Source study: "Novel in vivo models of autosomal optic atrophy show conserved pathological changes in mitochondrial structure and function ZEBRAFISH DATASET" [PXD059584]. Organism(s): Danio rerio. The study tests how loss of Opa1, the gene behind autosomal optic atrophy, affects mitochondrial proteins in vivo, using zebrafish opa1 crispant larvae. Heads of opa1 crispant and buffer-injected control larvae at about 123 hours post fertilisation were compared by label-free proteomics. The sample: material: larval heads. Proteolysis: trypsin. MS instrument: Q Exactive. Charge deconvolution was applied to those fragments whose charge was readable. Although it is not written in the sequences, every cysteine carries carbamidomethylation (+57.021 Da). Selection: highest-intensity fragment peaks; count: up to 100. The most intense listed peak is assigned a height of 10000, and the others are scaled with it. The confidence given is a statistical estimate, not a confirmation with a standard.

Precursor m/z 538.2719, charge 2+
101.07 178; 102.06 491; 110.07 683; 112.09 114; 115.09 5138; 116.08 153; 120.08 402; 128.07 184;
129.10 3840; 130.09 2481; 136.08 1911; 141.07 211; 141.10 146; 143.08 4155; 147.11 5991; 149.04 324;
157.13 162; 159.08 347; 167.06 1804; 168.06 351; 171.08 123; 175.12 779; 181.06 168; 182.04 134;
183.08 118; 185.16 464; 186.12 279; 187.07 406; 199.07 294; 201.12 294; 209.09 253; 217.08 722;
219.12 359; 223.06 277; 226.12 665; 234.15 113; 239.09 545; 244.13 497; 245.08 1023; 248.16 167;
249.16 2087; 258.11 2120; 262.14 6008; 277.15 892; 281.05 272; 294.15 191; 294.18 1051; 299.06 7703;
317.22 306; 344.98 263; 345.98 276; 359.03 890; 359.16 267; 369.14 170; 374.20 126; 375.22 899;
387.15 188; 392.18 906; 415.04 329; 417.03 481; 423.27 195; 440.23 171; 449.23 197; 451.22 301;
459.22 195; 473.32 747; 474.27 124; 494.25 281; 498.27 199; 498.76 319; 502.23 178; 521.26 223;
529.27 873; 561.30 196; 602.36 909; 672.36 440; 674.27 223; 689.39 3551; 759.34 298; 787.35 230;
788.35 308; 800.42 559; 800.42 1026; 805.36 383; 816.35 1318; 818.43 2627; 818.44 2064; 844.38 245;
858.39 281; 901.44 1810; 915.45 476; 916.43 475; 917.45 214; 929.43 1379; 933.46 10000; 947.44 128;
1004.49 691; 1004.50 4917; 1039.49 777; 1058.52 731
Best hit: AADESERGIK - 99%
Modifications: none | Chemical formula: C43H74N14O18 | Precursor mass error: -1.2 ppm | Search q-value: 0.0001 | Protein match: Tropomyosin 4b isoform X2 (tpm4b, A0AC58GFD8) | Order not fixed by the main ion series: none
Peak assignments: {"imm. E": 102.06, "imm. R-NH3": 112.09, "a(2)+": 115.09, "y(1)-H2O+": 129.10, "y(1)-NH3+": 130.09, "b(2)+": 143.08, "y(1)+": 147.11, "AD-CO internal": 159.08, "AD internal": 187.07, "ES-H2O internal": 199.07, "ES internal": 217.08, "DE internal": 245.08, "b(3)+": 258.11, "y(3)+": 317.22, "a(4)+": 359.16, "b(4)-H2O+": 369.14, "b(4)+": 387.15, "y(4)+": 473.32, "y(9)-NH3++": 494.25, "ESER internal": 502.23, "prec-H2O++": 529.27, "y(5)+": 602.36, "y(6)-NH3+": 672.36, "y(6)+": 689.39, "a(8)+": 788.35, "y(7)-H2O+": 800.42, "b(8)+": 816.35, "y(7)+": 818.44, "a(9)+": 901.44, "y(8)-H2O+": 915.45, "y(8)-NH3+": 916.43, "b(9)+": 929.43, "y(8)+": 933.46, "y(9)+": 1004.50}